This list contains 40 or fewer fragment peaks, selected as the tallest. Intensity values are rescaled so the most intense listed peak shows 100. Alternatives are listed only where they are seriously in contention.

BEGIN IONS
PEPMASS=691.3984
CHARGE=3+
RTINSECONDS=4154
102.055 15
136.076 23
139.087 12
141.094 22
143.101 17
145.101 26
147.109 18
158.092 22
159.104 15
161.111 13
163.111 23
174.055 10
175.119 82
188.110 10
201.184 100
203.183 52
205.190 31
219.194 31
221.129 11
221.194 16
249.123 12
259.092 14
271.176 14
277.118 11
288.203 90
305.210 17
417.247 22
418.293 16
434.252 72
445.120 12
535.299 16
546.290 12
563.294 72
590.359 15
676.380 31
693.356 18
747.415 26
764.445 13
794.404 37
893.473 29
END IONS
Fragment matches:
- E immonium, 102.055
- y1-NH3, 158.092
- y1, 175.119
- int(TF-CO), 221.129
- int(TF), 249.123
- int(EE), 259.092
- y2-NH3, 271.176
- int(FE), 277.118
- y2, 288.203
- cleaved tag, 305.210
- y3, 417.247
- b1, 434.252
- a2, 535.299
- y4, 546.290
- b2, 563.294
- b5^2+, 590.359
- b3, 676.380
- y5, 693.356
- b4, 747.415
- y6, 794.404
- y7, 893.473
Candidate: (+304.21)-EEIAK(+304.21)VTFEELR, very high, 99%
Modifications: an iTRAQ 8-plex tag on the N-terminus and an iTRAQ 8-plex tag on K5; Elemental formula: C79[13C]14H154N22[15N]2O28; Theoretical neutral mass: 2071.1775 Da; Precursor error: -2.0 ppm; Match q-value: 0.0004; Source protein: Acetoacetyl-CoA synthetase (Aacs, Q9JMI1); Location: 124-135; Measured neutral mass: 2071.173 Da; Residues the ladder does not order: none

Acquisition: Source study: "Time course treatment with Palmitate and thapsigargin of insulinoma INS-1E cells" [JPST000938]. Species sampled: Rattus rattus. The sample: material: INS-1E insulinoma cells; strain: INS-1E. Protease for the digest: trypsin. Spectra were acquired by HCD fragmentation; the instrument was LTQ Orbitrap Velos.